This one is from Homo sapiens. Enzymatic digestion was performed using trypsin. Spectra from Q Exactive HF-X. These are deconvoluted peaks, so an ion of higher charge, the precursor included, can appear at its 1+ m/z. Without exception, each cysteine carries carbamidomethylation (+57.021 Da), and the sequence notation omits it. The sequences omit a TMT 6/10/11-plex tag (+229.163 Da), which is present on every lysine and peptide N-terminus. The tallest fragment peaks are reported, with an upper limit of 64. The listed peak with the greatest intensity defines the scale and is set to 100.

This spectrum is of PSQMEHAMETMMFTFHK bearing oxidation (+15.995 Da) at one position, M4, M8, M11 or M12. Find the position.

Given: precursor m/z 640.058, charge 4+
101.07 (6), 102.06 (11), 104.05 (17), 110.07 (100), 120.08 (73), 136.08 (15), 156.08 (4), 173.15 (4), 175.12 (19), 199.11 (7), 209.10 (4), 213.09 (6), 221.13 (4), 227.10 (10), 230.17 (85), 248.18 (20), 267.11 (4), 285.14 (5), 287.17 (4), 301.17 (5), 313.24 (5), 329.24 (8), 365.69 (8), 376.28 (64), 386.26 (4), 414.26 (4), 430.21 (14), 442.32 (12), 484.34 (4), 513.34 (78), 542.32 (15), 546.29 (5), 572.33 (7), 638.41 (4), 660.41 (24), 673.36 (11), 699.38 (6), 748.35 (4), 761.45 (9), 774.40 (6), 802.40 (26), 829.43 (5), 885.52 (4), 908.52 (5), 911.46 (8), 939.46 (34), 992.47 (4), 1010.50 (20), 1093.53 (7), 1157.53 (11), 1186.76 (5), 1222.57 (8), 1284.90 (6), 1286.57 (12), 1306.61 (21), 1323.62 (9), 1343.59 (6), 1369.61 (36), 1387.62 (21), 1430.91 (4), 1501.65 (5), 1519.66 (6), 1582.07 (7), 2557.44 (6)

The position is M8, as in PSQMEHAM[Oxidation]ETMMFTFHK. Localization to M8 is in line with b8 at 1157.53, b9 at 1286.57 and b10 at 1387.62; localization to M11 is not. Take b5 at 802.40, b6 at 939.46 and b7 at 1010.50: this evidence fits M8 and not M4. The signal assigned to b8 at 1157.53, b9 at 1286.57 and b10 at 1387.62 is compatible with M8 and not with M12.

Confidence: very strong
Peak labels: {"376.28": "y1", "513.34": "y2", "660.41": "y3", "761.45": "y4", "908.52": "y5", "414.26": "b2", "542.32": "b3", "673.36": "b4", "802.40": "b5", "939.46": "b6", "1010.50": "b7", "1157.53": "b8", "1286.57": "b9", "1387.62": "b10", "1093.53": "b8-CH4SO", "1222.57": "b9-CH4SO", "1323.62": "b10-CH4SO", "1369.61": "b10-H2O", "386.26": "a2", "774.40": "a5", "911.46": "a6", "209.10": "internal HA", "267.11": "internal EH", "285.14": "internal FH", "101.07": "immonium Q", "102.06": "immonium E", "104.05": "immonium M", "110.07": "immonium H", "120.08": "immonium F", "230.17": "cleaved tag"}